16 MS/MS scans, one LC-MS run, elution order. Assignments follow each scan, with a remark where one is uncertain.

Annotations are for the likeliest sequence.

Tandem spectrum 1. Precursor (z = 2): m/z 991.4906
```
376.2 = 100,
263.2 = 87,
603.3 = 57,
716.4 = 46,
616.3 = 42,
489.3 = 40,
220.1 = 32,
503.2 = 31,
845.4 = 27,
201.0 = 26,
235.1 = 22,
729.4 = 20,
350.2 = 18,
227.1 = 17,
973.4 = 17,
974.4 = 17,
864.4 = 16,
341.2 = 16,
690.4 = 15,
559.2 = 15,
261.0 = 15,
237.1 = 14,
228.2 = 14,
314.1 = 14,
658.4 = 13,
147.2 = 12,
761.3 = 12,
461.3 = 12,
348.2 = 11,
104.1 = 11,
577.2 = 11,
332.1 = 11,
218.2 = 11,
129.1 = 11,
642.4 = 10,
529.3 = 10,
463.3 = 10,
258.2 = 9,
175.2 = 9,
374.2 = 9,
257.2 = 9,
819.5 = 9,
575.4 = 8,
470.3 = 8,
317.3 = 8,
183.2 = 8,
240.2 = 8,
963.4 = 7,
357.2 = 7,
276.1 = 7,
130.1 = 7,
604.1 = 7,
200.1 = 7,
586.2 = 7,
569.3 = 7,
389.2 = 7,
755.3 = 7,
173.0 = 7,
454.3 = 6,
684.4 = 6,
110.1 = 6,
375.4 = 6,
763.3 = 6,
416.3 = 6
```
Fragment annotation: Imm-M 104.1 | y1-H2O 129.1 | y1 147.2 | a2 173.0 | b2-H2O 183.2 | y2-H2O 200.1 | b2 201.0 | y2 218.2 | b3-H2O 314.1 | y3 317.3 | b3 332.1 | b4 461.3 | y6-NH3 684.4 | y7 864.4 | y8 963.4
Best hit: EAMEPEFK(cam)VYQQQVAK (35%)

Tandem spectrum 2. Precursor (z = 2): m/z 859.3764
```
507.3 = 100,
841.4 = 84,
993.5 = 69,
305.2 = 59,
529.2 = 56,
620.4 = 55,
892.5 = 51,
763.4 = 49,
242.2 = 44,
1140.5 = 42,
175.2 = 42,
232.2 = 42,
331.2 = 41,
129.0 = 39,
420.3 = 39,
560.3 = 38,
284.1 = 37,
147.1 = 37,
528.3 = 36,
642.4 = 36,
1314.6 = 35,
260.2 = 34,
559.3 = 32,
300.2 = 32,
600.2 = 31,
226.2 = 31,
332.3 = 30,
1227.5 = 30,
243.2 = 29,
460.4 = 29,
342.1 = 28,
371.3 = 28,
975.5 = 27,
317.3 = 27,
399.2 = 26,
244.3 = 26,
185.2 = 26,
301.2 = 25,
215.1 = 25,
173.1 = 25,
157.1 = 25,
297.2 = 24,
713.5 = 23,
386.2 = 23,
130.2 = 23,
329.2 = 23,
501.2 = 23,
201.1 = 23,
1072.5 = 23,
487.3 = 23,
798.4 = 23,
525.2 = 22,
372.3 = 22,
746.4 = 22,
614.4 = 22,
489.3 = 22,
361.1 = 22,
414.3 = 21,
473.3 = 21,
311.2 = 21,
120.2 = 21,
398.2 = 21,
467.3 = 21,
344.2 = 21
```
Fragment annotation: Imm-F 120.2 | y1-H2O 129.0 | y1 147.1 | a3 232.2 | b3 260.2 | y3 305.2 | b4 317.3 | b5-H2O 386.2 | y4 420.3 | b6-H2O 473.3 | y5-H2O 489.3 | y5 507.3 | b7-H2O 560.3 | y11++ 614.4 | y6 620.4 | y7-NH3 746.4 | y7 763.4 | y8 892.5 | y9-H2O 975.5 | y9 993.5 | y10 1140.5 | y11 1227.5 | y12 1314.6
Best hit: GSDGSSSFTEE(me)LSDGTK (85%)
Precursor mass error: +3.3 ppm
Bonds covered: 13 of 16
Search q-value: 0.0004

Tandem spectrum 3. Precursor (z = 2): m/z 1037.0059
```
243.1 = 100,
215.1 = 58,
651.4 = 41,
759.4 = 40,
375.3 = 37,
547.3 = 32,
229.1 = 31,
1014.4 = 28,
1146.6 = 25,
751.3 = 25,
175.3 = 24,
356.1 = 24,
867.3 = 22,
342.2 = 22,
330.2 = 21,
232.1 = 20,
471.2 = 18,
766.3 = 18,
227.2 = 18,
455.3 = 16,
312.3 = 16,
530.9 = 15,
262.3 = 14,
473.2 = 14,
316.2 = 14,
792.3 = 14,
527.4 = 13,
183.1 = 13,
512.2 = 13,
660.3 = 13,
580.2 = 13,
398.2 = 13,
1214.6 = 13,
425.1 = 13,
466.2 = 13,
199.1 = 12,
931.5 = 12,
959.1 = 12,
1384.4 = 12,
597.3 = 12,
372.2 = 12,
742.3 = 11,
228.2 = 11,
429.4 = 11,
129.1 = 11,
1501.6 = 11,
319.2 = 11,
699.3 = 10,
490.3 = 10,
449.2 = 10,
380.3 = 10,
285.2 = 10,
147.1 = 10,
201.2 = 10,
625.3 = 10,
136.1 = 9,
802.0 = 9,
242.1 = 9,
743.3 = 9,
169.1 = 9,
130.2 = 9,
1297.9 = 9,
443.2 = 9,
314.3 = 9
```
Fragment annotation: y1 175.3 | a2 215.1 | b2 243.1 | y2 262.3 | a3 314.3 | b3 342.2 | y3 375.3 | a4 443.2 | y9++ 466.2 | b4 471.2 | y4-NH3 473.2 | y4 490.3 | y5 547.3 | b6-H2O 651.4 | y6 660.3 | y7 759.4 | y15++ 802.0 | y9 931.5 | y11 1146.6
Best hit: VE(me)VETPEENTGDVIGDLSR (85%)
Precursor mass error: +3.0 ppm
Bonds covered: 12 of 18
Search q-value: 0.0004

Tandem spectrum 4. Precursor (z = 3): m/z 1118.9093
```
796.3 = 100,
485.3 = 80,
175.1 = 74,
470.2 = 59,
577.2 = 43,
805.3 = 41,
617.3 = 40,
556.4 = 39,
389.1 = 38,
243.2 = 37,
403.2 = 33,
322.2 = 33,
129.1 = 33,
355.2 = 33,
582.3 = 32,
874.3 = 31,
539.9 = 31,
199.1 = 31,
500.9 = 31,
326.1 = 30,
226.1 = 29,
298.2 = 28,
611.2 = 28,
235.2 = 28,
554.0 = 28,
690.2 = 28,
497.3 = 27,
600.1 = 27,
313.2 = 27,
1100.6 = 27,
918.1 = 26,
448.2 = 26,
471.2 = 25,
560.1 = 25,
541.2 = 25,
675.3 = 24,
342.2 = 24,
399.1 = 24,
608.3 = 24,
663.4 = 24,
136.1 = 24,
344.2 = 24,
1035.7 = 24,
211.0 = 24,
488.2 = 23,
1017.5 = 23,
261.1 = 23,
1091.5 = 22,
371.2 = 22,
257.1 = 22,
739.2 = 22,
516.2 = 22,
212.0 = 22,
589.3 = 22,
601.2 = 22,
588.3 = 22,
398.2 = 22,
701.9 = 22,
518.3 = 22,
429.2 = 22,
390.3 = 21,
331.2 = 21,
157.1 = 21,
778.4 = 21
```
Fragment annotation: Imm-Y 136.1 | y1 175.1 | b2 199.1 | y3++ 243.2 | y2 322.2 | y3 485.3 | b11++ 518.3 | b12++ 554.0 | b6 556.4 | y4-H2O 582.3 | y6-H2O 778.4 | y6 796.3 | y15++ 918.1 | y17++ 1017.5 | b11 1035.7
Best hit: TPAGTKPVVALASQQAPQENLDLNDPVN(deam)YFR (75%)

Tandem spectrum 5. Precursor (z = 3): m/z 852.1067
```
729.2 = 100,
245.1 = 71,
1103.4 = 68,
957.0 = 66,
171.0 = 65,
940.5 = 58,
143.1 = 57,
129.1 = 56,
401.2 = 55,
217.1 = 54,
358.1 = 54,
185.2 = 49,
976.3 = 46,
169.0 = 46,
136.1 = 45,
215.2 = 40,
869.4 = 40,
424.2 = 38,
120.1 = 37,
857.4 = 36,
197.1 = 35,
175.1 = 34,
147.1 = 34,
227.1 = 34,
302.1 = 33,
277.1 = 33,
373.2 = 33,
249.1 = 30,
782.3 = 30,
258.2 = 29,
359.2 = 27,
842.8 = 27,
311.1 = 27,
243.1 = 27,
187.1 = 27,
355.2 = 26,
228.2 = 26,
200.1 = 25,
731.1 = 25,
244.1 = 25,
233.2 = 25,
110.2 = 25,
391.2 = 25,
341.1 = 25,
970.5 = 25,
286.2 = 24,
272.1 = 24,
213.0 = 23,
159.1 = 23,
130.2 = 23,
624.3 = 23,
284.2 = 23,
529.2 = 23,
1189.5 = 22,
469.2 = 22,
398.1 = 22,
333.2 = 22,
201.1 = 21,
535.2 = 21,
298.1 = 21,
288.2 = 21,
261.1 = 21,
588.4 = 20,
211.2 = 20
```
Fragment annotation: y1-H2O 129.1 | a2 143.1 | y1 147.1 | b2 171.0 | b3 284.2 | b6++ 286.2 | b4 341.1 | y13+++ or y9++ 535.2 | b7-H2O 624.3 | y6 729.2 | y7 857.4 | y16++ 957.0 | y8 970.5
Best hit: AVLGDDAPVNSW(diox)DLVLKPENLEK (30%)

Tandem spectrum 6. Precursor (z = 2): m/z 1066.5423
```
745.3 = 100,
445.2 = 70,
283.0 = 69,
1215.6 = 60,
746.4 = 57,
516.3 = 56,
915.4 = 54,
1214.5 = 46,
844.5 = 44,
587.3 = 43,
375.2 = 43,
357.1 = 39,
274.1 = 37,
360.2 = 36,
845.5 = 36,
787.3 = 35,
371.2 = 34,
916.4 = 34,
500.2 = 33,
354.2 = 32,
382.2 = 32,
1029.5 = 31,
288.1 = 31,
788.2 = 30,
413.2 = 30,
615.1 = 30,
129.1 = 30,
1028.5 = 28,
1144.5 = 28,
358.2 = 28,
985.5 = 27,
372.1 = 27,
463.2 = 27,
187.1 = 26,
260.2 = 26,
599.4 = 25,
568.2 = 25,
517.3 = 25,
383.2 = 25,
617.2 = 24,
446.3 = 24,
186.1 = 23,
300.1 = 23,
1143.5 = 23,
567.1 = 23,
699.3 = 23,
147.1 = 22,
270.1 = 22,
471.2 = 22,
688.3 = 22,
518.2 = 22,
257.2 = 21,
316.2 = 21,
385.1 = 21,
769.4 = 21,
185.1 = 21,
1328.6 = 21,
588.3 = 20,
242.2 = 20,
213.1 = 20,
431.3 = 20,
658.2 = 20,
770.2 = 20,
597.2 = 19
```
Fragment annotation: y1-H2O 129.1 | y1 147.1 | y2-H2O 242.2 | y2 260.2 | b3 274.1 | b4-H2O 357.1 | b4 375.2 | y4 445.2 | y4 isotope 446.3 | b5-H2O 500.2 | y5 516.3 | y5 isotope 517.3 | y6 587.3 | y6 isotope 588.3 | b6-H2O 615.1 | y7 688.3 | y8 745.3 | y8 isotope 746.4 | b8-H2O 787.3 | y9 844.5 | y10 915.4 | y10 isotope 916.4 | y11 1028.5 | y12 1143.5 | y13 1214.5
Best hit: SGETE(me)DATIADLAVGTAAGQIK (80%); else SGE(me)TEDATIADLAVGTAAGQIK (5%)

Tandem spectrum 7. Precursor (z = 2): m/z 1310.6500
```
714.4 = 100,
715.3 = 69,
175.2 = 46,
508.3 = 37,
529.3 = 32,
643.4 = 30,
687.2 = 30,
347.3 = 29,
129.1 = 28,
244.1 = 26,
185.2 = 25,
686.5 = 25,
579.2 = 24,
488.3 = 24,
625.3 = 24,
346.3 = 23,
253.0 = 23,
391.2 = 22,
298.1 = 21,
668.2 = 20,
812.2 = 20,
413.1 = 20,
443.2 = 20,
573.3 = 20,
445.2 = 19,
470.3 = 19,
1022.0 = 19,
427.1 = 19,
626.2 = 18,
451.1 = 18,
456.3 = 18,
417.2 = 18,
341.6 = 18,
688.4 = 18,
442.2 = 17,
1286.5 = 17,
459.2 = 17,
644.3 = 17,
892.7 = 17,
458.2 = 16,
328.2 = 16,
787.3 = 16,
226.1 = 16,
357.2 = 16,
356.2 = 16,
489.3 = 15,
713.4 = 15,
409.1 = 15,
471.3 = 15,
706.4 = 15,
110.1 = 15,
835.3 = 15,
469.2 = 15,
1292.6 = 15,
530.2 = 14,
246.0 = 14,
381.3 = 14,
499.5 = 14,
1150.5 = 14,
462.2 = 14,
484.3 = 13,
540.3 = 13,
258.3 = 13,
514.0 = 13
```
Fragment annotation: Imm-H 110.1 | y1 175.2 | b2 185.2 | y2 246.0 | b3 298.1 | y3 347.3 | a4 417.2 | y4-H2O 442.2 | b4 445.2 | y5 573.3 | b7 835.3 | y11 1286.5
Best hit: LALFDQFPYTHHMEC(cam)GVLLTAR via the M+1 peak (75%)

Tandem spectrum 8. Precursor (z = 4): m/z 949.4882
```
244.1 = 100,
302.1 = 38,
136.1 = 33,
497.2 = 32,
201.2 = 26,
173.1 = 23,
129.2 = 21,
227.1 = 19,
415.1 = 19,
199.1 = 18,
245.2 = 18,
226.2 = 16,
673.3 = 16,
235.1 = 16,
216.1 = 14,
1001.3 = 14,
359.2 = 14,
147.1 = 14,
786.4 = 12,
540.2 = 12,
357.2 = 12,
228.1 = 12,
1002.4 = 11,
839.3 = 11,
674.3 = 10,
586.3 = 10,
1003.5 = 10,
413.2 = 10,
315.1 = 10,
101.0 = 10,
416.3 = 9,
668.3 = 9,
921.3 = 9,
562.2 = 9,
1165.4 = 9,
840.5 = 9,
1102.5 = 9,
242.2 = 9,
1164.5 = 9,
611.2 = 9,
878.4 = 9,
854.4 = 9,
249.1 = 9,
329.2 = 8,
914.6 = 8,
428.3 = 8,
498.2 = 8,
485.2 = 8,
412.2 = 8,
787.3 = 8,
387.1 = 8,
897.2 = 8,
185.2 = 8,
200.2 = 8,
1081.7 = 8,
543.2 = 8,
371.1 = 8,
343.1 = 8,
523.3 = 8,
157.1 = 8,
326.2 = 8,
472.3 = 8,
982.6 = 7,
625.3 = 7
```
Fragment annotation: Imm-Y 136.1 | y1 147.1 | b2-H2O 185.2 | y2-NH3 227.1 | y2 244.1 | b3 302.1 | y3 359.2 | a4 387.1 | b4 415.1 | y4 472.3 | b5 562.2 | y5 586.3 | y6 673.3 | y7 786.4 | y7 isotope 787.3 | y8 914.6 | y9 1001.3 | y9 isotope 1002.4 | b19++ 1081.7 | y10 1164.5 | y30+++ 1165.4
Best hit: SDVLFNFNK(cam)STLKPEGQQALDQLYSQLSNLDPK (35%); else SDVLFNFNKSTLK(cam)PEGQQALDQLYSQLSNLDPK (35%)

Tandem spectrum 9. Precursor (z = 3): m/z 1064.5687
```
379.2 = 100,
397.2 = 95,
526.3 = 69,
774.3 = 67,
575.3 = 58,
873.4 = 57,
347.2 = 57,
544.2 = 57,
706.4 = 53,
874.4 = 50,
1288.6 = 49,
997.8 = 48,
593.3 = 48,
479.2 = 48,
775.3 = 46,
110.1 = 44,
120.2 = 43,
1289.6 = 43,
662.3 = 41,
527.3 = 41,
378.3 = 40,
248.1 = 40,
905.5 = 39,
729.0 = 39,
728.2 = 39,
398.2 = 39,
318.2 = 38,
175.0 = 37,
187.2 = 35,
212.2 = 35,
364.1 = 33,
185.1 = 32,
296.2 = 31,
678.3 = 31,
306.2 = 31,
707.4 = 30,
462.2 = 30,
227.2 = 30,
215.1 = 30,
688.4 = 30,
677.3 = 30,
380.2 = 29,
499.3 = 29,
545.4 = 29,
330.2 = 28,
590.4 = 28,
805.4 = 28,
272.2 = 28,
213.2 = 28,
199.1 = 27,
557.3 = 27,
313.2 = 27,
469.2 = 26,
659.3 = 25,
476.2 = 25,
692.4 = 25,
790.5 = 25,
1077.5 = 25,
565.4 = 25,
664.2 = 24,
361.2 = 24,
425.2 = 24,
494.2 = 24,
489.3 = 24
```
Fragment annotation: Imm-H 110.1 | Imm-F 120.2 | b4++ 199.1 | y2 248.1 | b3 296.2 | b6++ or y6-H2O++ 330.2 | y3 361.2 | b4-H2O 379.2 | b4-H2O isotope 380.2 | b4 397.2 | y4 489.3 | b5-H2O 526.3 | b5 544.2 | y5 590.4 | b6 or y6-H2O 659.3 | y6 677.3 | b7 774.3 | y7 790.5 | b8 873.4 | y8 905.5 | y19++ 997.8 | y10 1077.5 | y12 1288.6 | y12 isotope 1289.6
Best hit: (pyro)-EALTFDDVLLVPAHSTVLPNTADLSTQLTK (75%)

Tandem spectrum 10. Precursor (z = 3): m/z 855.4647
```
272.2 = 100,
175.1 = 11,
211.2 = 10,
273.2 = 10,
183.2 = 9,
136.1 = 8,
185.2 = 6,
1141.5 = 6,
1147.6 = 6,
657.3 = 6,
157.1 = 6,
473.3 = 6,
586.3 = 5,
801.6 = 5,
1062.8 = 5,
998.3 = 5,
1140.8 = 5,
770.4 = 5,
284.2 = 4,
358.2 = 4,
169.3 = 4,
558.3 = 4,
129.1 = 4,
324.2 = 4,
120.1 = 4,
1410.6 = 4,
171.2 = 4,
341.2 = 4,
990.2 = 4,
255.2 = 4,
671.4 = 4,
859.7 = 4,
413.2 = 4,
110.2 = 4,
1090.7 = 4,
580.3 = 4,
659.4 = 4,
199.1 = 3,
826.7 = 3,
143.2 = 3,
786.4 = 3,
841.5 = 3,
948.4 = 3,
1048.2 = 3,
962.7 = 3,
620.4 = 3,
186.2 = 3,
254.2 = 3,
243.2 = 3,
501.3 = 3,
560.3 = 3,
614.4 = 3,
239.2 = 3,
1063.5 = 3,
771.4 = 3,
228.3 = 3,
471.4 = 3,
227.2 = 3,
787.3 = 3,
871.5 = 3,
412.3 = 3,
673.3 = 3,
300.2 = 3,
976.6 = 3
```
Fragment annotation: Imm-H 110.2 | Imm-F 120.1 | y1-H2O 157.1 | y1 175.1 | a2 183.2 | b2 211.2 | y2-H2O 254.2 | y2-NH3 255.2 | y2 272.2 | b3 324.2 | b4 471.4 | b5 586.3 | a6 671.4 | b12++ 673.3 | b7 770.4 | b7 isotope 771.4 | y15++ 841.5 | b9-H2O 962.7 | b18++ 976.6 | y18++ 990.2
Best hit: LPLFDLAIPTELPGVDTHILDPR, carrying a sodium ion in place of a proton (+21.982 Da) at an undetermined site (40%)

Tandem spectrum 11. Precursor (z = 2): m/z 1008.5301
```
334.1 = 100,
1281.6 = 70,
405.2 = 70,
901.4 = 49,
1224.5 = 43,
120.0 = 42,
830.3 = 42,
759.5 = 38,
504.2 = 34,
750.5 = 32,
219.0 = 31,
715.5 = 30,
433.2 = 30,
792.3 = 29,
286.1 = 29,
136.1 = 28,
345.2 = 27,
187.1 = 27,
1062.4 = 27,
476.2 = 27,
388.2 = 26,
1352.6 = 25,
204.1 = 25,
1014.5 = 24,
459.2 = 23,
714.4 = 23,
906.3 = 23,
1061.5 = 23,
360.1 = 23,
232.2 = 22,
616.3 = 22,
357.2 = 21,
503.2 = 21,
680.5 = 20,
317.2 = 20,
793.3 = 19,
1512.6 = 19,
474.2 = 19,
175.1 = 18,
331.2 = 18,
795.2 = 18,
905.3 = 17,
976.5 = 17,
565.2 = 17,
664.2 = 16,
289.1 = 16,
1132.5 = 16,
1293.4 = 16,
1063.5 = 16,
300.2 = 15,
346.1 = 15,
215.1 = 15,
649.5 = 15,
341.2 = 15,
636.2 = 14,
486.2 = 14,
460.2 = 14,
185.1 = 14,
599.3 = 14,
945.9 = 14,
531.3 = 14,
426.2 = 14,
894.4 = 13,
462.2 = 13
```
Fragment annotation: y2-NH3 187.1 | y2 204.1 | b2 219.0 | y3 317.2 | b3 334.1 | y4 388.2 | a4 405.2 | b4 433.2 | a5 476.2 | b5-H2O or y5-NH3 486.2 | y5 503.2 | b5 504.2 | y6-NH3 599.3 | y6 616.3 | a6 636.2 | b6 664.2 | y7 759.5 | b8 792.3 | b8 isotope 793.3 | y8 830.3 | y9 901.4 | y10 1014.5 | y12 1224.5 | y13 1281.6 | y14 1352.6
Best hit: FADVAC(cam)AGPLLAAE(me)LDALGK (90%)
Precursor mass error: +2.9 ppm
Bonds covered: 16 of 19
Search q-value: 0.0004

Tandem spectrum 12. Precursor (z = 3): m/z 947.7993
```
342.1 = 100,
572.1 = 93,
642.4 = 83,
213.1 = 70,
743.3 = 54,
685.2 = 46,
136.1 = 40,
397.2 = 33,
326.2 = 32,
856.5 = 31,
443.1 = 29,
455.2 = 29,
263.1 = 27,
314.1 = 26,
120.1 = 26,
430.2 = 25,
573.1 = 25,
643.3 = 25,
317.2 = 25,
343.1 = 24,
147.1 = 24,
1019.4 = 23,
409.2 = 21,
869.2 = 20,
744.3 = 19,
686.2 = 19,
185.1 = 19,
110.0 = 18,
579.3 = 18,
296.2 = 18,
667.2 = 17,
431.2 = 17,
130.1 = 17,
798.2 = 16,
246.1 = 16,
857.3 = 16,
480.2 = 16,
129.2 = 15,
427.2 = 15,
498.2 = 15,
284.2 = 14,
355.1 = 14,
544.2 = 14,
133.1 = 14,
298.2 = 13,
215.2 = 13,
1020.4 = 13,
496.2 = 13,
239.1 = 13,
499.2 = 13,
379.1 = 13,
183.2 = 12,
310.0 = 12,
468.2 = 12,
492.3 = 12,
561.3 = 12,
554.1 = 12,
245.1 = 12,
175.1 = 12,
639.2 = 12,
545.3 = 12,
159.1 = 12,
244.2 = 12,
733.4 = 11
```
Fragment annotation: Imm-H 110.0 | Imm-Y 136.1 | y1 147.1 | y3++ 159.1 | y2 246.1 | b3-H2O 310.0 | y3 317.2 | y4 430.2 | b4 443.1 | b5-H2O 554.1 | b5 572.1 | b5 isotope 573.1 | b12++ 639.2 | y6 642.4 | y6 isotope 643.3 | b6-H2O 667.2 | b6 685.2 | b6 isotope 686.2 | y14++ 733.4 | y7 743.3 | y7 isotope 744.3 | b7 798.2 | y8 856.5 | y8 isotope 857.3 | b8 869.2 | y9 1019.4 | y9 isotope 1020.4
Best hit: C(pyrocam)SPDELIAAVHTVATGGC(cam)YLTPDIAVK (70%)

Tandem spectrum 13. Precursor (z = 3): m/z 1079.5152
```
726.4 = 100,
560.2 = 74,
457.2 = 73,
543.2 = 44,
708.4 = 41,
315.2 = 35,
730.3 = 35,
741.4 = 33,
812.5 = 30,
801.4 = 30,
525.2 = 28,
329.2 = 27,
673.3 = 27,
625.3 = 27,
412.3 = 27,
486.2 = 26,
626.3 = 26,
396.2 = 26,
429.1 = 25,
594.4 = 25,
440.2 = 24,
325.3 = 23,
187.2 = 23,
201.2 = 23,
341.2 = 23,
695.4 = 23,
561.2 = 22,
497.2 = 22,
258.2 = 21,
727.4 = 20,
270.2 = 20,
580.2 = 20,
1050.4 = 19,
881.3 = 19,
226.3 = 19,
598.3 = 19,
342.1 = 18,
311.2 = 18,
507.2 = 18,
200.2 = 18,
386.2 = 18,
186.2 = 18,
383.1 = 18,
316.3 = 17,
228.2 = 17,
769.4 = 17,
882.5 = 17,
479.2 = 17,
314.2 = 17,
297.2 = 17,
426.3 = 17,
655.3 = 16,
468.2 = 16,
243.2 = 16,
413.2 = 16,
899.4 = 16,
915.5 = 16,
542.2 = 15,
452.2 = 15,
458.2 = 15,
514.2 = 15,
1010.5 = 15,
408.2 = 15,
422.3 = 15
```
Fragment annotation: b3 200.2 | b4-H2O 311.2 | b4 329.2 | y4-NH3 429.1 | b5-NH3 440.2 | b5 457.2 | b5 isotope 458.2 | y5-NH3 486.2 | y6-H2O 542.2 | y6-NH3 543.2 | y6 560.2 | y6 isotope 561.2 | b7 625.3 | y7-H2O 655.3 | y7 673.3 | b8-H2O 708.4 | b8 726.4 | b8 isotope 727.4 | y8 730.3 | y9 801.4 | y10 915.5 | y11-H2O 1010.5 | b11 1050.4
Best hit: AAGEQPATPQVTAEDASASLAELLNAGLGGSD(-h2o)NE (25%); else AAGEQPATPQVTAEDASASLAELLNAGLGGSDNE(-h2o) (10%); else AAGEQPATPQVTAEDASASLAELLNAGLGGS(-h2o)DNE (5%)

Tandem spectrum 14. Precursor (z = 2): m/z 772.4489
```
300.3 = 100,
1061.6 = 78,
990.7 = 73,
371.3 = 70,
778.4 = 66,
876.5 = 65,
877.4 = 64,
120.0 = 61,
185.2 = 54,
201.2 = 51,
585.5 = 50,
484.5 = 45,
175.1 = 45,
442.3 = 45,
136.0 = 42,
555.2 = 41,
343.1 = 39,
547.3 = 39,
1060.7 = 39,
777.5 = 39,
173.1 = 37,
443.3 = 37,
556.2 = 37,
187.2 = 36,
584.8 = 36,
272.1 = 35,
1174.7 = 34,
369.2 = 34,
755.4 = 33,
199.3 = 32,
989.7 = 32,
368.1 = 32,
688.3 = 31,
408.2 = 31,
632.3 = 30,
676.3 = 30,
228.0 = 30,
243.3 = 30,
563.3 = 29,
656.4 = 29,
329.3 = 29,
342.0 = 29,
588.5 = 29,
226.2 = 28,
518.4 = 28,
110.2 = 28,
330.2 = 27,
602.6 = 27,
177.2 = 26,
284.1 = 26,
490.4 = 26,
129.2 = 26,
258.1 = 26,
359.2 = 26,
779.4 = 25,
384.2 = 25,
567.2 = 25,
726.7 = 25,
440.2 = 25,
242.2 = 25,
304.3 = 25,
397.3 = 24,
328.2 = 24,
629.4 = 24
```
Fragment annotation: y1 175.1 | b2 187.2 | a3 272.1 | b3 300.3 | b4 371.3 | b5 484.5 | y4 563.3 | y5 676.3 | y6 777.5 | y7 876.5 | y8 989.7 | y9 1060.7
Best hit: ADLALALVTLW(diox)LGR (85%)
Precursor mass error: +4.1 ppm
Bonds covered: 10 of 13
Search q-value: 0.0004

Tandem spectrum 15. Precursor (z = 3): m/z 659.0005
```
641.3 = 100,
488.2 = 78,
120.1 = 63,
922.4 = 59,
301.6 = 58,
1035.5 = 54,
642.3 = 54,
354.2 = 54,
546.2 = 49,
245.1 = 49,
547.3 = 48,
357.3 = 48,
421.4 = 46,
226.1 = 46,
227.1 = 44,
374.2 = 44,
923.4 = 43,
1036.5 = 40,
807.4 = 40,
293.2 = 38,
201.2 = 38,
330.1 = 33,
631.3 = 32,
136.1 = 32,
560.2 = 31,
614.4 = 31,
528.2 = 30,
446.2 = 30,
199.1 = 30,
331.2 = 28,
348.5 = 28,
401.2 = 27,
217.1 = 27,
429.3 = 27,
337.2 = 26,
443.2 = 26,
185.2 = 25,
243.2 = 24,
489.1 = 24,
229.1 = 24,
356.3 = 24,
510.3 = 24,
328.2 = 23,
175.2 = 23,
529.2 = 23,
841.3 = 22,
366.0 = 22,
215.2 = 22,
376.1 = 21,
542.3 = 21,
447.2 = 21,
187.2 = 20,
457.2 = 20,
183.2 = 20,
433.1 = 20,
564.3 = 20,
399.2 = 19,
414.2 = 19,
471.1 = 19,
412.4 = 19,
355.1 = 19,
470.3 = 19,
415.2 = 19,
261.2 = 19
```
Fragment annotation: Imm-F 120.1 | a2 217.1 | b2 245.1 | y3 331.2 | b3 374.2 | y4 446.2 | b4-NH3 or b8++ 471.1 | b4 488.2 | b4 isotope 489.1 | y5 547.3 | y7 807.4 | b7 841.3 | y8 922.4 | y8 isotope 923.4 | y9 1035.5 | y9 isotope 1036.5
Best hit: (ac)-MAENPQQVLDFLTDLAK (85%)
Precursor mass error: +1.4 ppm
Bonds covered: 10 of 16
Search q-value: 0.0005

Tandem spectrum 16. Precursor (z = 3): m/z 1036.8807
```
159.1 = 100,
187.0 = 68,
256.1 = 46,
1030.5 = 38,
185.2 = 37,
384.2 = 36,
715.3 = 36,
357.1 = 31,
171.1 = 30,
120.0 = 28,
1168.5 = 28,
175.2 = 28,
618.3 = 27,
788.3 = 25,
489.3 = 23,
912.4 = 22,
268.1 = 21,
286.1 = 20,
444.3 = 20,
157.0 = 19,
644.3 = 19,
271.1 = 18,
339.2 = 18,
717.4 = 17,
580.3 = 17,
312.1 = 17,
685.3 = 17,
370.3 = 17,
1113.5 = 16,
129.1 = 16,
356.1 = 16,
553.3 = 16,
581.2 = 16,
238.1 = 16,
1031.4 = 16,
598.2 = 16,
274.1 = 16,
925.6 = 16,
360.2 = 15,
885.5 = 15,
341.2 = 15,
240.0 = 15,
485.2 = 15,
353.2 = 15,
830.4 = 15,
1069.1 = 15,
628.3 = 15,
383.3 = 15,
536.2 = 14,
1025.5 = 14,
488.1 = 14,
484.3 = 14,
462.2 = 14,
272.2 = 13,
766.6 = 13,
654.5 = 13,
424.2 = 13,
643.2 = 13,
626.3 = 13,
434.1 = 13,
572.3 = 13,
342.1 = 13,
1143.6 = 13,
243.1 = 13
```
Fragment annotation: Imm-F 120.0 | y1-H2O 129.1 | a2 159.1 | b2 187.0 | b3-H2O 256.1 | b3 274.1 | b4-H2O 357.1 | y3 360.2 | y4 489.3 | y10++ 572.3 | y5 618.3 | b15++ 715.3 | y6 717.4 | y7 788.3 | y25+++ 912.4 | y16++ 925.6 | y18++ 1025.5 | y9 1030.5 | y9 isotope 1031.4 | y19++ 1069.1 | y10 1143.6
Best hit: SVSTPSAQTLSSLVAFFNQLGK(cam)AVEENVK (40%)

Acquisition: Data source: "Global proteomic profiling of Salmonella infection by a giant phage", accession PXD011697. The origin of the sample is Salmonella phage SPN3US. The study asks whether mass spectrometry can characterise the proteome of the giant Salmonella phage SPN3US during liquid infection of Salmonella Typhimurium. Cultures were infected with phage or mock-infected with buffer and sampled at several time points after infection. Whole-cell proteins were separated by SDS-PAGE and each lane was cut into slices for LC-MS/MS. The sample: material: cells; medium: M9CA medium with glucose. Protein cleavage by trypsin. Spectra were acquired on Orbitrap Fusion Lumos. The fragment scans are low resolution (about ±0.5 m/z).